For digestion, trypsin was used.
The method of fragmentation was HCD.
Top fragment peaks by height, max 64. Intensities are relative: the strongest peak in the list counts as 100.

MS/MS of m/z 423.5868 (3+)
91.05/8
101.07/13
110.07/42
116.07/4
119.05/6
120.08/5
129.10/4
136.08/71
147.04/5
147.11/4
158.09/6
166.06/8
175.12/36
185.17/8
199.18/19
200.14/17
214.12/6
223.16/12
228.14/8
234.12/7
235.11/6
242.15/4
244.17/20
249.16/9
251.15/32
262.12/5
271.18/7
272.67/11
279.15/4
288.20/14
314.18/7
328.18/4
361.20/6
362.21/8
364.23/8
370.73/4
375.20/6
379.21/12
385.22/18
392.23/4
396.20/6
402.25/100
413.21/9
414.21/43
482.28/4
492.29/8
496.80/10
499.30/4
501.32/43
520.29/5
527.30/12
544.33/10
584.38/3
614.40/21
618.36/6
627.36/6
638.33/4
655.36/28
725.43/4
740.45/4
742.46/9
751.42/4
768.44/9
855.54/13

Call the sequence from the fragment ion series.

Precursor: m/z 423.5868; charge: 3+; neutral mass: 1267.739 Da.

Reading the y ions from the C-terminus, with water plus a proton (19.018) as the start:
y1 175.12: +156.10 = R
y2 288.20: +113.08 = L/I
y3 402.25: +114.05 = N
y4 501.32: +99.07 = V
y5 614.40: +113.08 = L/I
y6 742.46: +128.06 = Q
y7 855.54: +113.08 = L/I
From the last y ion to the whole peptide (MH+): 413.21 = an open gap

b series, N-terminal residue first, counted from a proton (1.007):
b ion 414.21: +413.20 = an open gap
b ion 527.30: +113.09 = L/I
b ion 655.36: +128.06 = Q
b ion 768.44: +113.08 = L/I

Together the steps give [413.20]LQLVNLR, with each open stretch written as its mass. L = Leu or Ile.

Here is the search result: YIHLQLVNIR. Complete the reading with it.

413.20 = YIH (calculated 413.206)
The whole peptide comes to 1267.740 Da, against 1267.739 measured.

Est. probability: 0.99
Interpreted peaks:
175.12 y(1)
288.20 y(2)
402.25 y(3)
501.32 y(4)
614.40 y(5)
742.46 y(6)
855.54 y(7)
496.80 y(8)(2+)
414.21 b(3)
527.30 b(4)
655.36 b(5)
328.18 b(5)(2+)
768.44 b(6)
158.09 y(1)-NH3
271.18 y(2)-NH3
385.22 y(3)-NH3
725.43 y(6)-NH3
396.20 b(3)-H2O
638.33 b(5)-NH3
751.42 b(6)-NH3
482.28 b(8)-H2O(2+)
249.16 a(2)
499.30 a(4)
627.36 a(5)
740.45 a(6)
200.14 internal NI-CO
214.12 internal VN
223.16 internal IH-CO
228.14 internal NI
242.15 internal LQ
251.15 internal IH
364.23 internal IHL
379.21 internal HLQ
492.29 internal IHLQ
101.07 Imm-Q
110.07 Imm-H
136.08 Imm-Y